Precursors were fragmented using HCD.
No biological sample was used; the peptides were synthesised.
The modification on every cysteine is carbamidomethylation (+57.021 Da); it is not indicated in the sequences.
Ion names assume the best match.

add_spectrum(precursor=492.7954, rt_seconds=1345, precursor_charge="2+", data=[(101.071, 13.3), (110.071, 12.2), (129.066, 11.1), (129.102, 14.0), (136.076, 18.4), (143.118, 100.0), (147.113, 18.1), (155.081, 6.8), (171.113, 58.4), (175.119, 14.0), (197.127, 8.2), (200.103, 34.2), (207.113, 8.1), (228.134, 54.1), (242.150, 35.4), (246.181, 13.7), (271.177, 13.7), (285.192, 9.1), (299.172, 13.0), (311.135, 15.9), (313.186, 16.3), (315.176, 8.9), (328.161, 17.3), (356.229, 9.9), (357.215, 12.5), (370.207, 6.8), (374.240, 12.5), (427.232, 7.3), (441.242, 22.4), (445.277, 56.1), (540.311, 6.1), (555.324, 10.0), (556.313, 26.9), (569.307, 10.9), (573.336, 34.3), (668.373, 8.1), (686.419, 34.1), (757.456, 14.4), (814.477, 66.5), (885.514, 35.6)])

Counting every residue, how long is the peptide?
A total of 10 residues.

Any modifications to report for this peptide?
No reportable modification.

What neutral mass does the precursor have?
(m/z − 1.00728) × 2 = 983.576 Da.

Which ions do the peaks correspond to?
147.113 (y1), 246.181 (y2), 374.240 (y3), 445.277 (y4), 573.336 (y5), 686.419 (y6), 757.456 (y7), 814.477 (y8), 885.514 (y9), 171.113 (b2), 228.134 (b3), 299.172 (b4), 540.311 (b6), 129.102 (y1-H2O), 356.229 (y3-H2O), 357.215 (y3-NH3), 556.313 (y5-NH3), 143.118 (a2), 271.177 (a4), 129.066 (AG internal), 200.103 (QA internal), 242.150 (LQ internal), 313.186 (ALQ internal), 328.161 (QAQ internal), 370.207 (GALQ internal), 427.232 (QAQV internal), 101.071 (immonium Q)

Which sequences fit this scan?
VAGALQAQVK - 99%

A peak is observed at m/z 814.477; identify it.
Ion: y8. m/z: 814.477. Corresponds to the last 8 residues (GALQAQVK), charge 1+.

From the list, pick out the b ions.
b2, b3, b4 and b6.

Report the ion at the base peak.
m/z 143.118: a2, the first 2 residues (VA), charge 1+, minus CO.

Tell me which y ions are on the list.
y1, y2, y3, y4, y5, y6, y7, y8 and y9.